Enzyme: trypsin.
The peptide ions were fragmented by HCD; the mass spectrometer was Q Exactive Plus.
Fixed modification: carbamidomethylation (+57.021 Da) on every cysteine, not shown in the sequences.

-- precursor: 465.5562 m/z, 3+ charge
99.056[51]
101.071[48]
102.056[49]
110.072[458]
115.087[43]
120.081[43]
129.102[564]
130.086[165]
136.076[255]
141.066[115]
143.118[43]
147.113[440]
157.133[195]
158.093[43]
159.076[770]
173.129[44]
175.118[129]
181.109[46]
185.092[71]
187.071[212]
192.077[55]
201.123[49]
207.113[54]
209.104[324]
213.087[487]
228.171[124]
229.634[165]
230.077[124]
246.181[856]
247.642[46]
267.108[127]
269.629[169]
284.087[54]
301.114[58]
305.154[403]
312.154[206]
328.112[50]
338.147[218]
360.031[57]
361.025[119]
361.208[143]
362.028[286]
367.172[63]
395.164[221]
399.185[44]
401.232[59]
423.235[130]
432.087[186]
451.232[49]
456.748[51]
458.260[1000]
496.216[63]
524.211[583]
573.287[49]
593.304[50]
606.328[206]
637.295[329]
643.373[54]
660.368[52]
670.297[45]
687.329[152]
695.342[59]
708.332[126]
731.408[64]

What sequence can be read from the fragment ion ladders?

From precursor m/z 465.5562 and charge 3+, the neutral mass comes to 1393.647 Da.

y fragments, read from the C-terminus, starting with one water and one proton (19.018):
y1 147.113: +128.095 = K
y2 246.181: +99.068 = V
y3 361.208: +115.027 = D
y4 458.260: +97.052 = P
y5 573.287: +115.027 = D
y6 687.329: +114.042 = N
From: last y ion; to: whole peptide (MH+); difference: 707.33 = unidentified residues

b ladder, read from the N-terminal end, beginning with a proton (1.007):
b(n) 187.071: +186.064 = a gap consistent with W, or A + D, or E + G
b(n) 395.164: +208.093 = a gap consistent with A + H
b(n) 524.211: +129.047 = E
b(n) 637.295: +113.084 = L/I
b(n) 708.332: +71.037 = A

The steps fix (186.064 Da)(208.093 Da)ELANDPDVK, where a mass stands for residues that they leave open. L is written for L/I.

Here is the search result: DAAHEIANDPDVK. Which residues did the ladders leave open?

Gap 186.064 -> DA (186.064)
Gap 208.093 -> AH (208.096)
Whole peptide: calculated 1393.647 Da, measured 1393.647.

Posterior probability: 99%
Assignments:
m/z 102.056: imm(E)
m/z 110.072: imm(H)
m/z 129.102: y1-H2O
m/z 130.086: y1-NH3
m/z 147.113: y1
m/z 159.076: a2
m/z 181.109: y3++
m/z 185.092: DP-CO internal
m/z 187.071: b2
m/z 209.104: AH internal
m/z 213.087: DP internal
m/z 228.171: y2-H2O
m/z 229.634: y4++
m/z 230.077: ND internal
m/z 246.181: y2
m/z 267.108: HE internal
m/z 301.114: AND internal
m/z 312.154: PDV internal
m/z 328.112: DPD internal
m/z 338.147: AHE internal
m/z 361.208: y3
m/z 367.172: a4
m/z 395.164: b4
m/z 451.232: AHEI internal
m/z 458.260: y4
m/z 496.216: a5
m/z 524.211: b5
m/z 573.287: y5
m/z 637.295: b6
m/z 670.297: y6-NH3
m/z 687.329: y6
m/z 708.332: b7